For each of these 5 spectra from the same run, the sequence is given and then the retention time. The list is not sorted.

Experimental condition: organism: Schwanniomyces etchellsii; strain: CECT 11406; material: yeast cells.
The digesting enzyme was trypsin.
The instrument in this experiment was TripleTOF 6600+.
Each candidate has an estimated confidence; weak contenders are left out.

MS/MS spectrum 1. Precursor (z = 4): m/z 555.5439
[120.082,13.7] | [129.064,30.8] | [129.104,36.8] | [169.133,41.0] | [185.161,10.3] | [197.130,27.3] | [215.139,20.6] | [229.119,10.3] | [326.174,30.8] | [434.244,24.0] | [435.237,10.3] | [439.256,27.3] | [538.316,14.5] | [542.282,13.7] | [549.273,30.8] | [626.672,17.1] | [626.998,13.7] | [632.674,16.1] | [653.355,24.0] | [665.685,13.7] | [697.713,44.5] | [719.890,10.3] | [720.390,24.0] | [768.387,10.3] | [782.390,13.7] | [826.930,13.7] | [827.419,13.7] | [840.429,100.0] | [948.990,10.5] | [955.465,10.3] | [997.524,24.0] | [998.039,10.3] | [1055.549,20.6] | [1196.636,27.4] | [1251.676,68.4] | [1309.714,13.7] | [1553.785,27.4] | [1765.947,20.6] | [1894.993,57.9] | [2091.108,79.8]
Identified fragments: 434.24 = y3 +WTK, 549.27 = y4 +D, 840.43 = y6 +YK, 955.47 = y7 +D, 542.28 = y8++ +K, 1196.64 = y9 +I, 1309.71 = y10 +I, 719.89 = y11++ +E, 1553.79 = y12 +D, 826.93 = y13++ +V, 1765.95 = y14 +L, 1894.99 = y15 +E, 997.52 = y16++ +V, 2091.11 = y17 +P, 697.71 = y17+++, 129.06 = b2 +GA, 129.10 = y1-H2O, 768.39 = y12-H2O++, 169.13 = internal PV-CO, 197.13 = internal PV, 229.12 = internal VE, 326.17 = internal PVE, 439.26 = internal PVEL, 653.36 = internal PVELVD
Matches:
* GAPVELVDEIIKDYKDWTK [confident, 99%]
RT: 39.9 min

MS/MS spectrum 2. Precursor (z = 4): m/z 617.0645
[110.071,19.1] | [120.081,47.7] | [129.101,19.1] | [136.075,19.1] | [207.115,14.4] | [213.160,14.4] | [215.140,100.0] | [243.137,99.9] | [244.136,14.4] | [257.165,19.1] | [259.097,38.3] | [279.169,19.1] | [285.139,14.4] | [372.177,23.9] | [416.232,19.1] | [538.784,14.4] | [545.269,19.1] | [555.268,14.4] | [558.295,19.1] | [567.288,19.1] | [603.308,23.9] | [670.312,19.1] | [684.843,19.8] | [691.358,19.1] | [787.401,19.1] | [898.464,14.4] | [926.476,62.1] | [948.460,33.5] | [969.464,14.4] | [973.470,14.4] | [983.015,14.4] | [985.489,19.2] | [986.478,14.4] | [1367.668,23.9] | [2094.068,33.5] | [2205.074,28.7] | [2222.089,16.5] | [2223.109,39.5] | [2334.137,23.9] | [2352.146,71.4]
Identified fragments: 279.17 = y2 +FL, 416.23 = y3 +H, 244.14 = y4++ +A, 558.30 = y5 +A, 948.46 = y8 +DFQ, 538.78 = y9++ +K, 567.29 = y10++ +G, 1367.67 = y12 +YA, 926.48 = y17++, 983.02 = y18++ +L, 2094.07 = y19 +E, 2223.11 = y20 +E, 2352.15 = y21 +E, 243.14 = b2 +IE, 372.18 = b3 +E, 985.49 = b9, 2334.14 = b21, 2205.07 = y20-H2O, 215.14 = a2, 110.07 = imm H, 120.08 = imm F, 136.08 = imm Y
Matches:
* IEEELGDKAIYAGKDFQAAHFL [confident, 99%]
RT: 26.8 min

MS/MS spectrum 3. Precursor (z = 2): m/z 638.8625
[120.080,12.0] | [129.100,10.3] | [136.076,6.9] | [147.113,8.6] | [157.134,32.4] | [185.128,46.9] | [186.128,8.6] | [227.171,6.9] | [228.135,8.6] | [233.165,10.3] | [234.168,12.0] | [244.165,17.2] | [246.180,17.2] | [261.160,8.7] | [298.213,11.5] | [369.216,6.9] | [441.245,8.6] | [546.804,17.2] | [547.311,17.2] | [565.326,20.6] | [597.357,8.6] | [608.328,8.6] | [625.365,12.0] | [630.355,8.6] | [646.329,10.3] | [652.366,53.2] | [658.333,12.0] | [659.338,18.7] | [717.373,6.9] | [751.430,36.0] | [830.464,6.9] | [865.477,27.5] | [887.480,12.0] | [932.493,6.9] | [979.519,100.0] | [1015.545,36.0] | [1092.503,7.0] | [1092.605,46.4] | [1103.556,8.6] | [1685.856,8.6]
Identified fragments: 147.11 = y1 +K, 246.18 = y2 +V, 565.33 = y5 +GYV, 652.37 = y6 +S, 751.43 = y7 +V, 865.48 = y8 +N, 979.52 = y9 +N, 1092.61 = y10 +I, 546.80 = y10++, 185.13 = b2 +AI, 298.21 = b3 +I, 625.37 = b6 +NNV, 932.49 = b9 +SGY, 157.13 = a2, 630.36 = p-NH3++, 228.14 = internal IN, 441.25 = internal INNV, 136.08 = imm Y
Matches:
* AIINNVSGYVVK [probable, 90%]
RT: 20.8 min

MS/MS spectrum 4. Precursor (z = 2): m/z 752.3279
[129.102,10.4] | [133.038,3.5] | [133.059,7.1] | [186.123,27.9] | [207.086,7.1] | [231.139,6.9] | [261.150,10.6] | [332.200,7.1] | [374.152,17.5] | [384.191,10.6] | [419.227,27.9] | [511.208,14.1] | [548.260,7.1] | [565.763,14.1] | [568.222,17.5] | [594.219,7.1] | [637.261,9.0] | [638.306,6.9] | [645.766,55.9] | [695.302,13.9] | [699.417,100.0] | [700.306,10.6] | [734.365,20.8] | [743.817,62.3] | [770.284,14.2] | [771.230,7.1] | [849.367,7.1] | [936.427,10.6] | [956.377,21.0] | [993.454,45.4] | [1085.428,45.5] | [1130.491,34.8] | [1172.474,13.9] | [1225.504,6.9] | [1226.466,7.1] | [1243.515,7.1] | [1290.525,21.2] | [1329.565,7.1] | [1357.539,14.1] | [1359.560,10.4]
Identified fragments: 419.23 = y4, 548.26 = y5 +E, 734.37 = y7 +SV, 936.43 = y9 +SD, 993.45 = y10 +G, 1130.49 = y11 +H, 565.76 = y11++, 1290.53 = y12 +C[+57.0215], 645.77 = y12++, 695.30 = y13++ +V, 374.15 = b3 +NVC[+57.0215], 511.21 = b4 +H, 568.22 = b5 +G, 770.28 = b7 +SD, 956.38 = b9 +SV, 1085.43 = b10 +E, 1172.47 = b11 +S, 1243.52 = b12 +A, 1357.54 = b13 +N, 129.10 = y1-H2O, 637.26 = b6-H2O, 1225.50 = b12-H2O, 1226.47 = b12-NH3, 186.12 = a2, 743.82 = p-NH3++
Matches:
* NVC[+57.0215]HGSDSVESANK [confident, 99%]
RT: 4.3 min

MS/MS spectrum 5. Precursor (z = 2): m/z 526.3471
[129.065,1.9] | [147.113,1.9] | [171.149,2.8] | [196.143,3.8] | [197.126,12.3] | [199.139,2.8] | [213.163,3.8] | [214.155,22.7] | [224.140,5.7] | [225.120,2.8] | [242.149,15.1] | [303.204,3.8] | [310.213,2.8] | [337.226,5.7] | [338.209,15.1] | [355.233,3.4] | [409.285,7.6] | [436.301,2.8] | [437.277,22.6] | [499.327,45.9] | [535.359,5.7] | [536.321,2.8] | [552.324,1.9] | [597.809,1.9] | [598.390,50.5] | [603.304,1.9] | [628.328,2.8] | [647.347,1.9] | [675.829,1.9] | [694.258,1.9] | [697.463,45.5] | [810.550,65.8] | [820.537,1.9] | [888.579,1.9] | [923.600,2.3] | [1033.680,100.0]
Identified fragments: 147.11 = y1 +K, 303.20 = y3 +GV, 499.33 = y5 +PV, 598.39 = y6 +V, 697.46 = y7 +V, 810.55 = y8 +L, 242.15 = b2 +QI, 355.23 = b3 +L, 224.14 = b2-H2O, 225.12 = b2-NH3, 337.23 = b3-H2O, 338.21 = b3-NH3, 437.28 = b4-NH3, 535.36 = b5-H2O, 214.16 = a2, 409.29 = internal LVVP
Matches:
* QILVVPVGVK [confident, 99%]
RT: 22.4 min